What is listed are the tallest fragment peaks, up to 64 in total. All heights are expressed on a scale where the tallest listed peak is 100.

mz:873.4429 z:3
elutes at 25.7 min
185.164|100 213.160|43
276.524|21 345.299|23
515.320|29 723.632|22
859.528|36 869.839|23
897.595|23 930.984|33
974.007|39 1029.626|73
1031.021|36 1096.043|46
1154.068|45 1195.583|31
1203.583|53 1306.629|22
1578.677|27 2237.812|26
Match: VLTDENSTNTGDNEVGIIDDLKKK
Posterior probability: 0.60
Close rivals: -
Measured neutral mass: 2617.307 Da
Peak assignments:
185.164|100[a2] 213.160|43[b2]
276.524|21[none] 345.299|23[none]
515.320|29[y9²⁺] 723.632|22[none]
859.528|36[y7] 869.839|23[none]
897.595|23[none] 930.984|33[none]
974.007|39[y18²⁺] 1029.626|73[y9]
1031.021|36[y19²⁺] 1096.043|46[none]
1154.068|45[none] 1195.583|31[none]
1203.583|53[y22²⁺] 1306.629|22[none]
1578.677|27[none] 2237.812|26[none]

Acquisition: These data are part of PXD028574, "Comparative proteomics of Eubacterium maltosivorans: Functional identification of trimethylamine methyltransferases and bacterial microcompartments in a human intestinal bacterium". Species: Eubacterium maltosivorans. Cell pellets were sonicated, reduced (DTT), denatured (urea), alkylated (acrylamide), cleaned up by PAC on speedbeads, trypsin-digested overnight; peptides analysed by nanoLC-MS/MS on an Orbitrap Exploris 480. Conditions of this sample: material: cells; medium: basal medium with 2.5 g/L peptone and 2.5 g/L yeast extract; treatment: betaine; dose: 20 mM; time: late exponential phase. The protease here was trypsin. The spectra come from Orbitrap Exploris 480, and fragmentation was by HCD.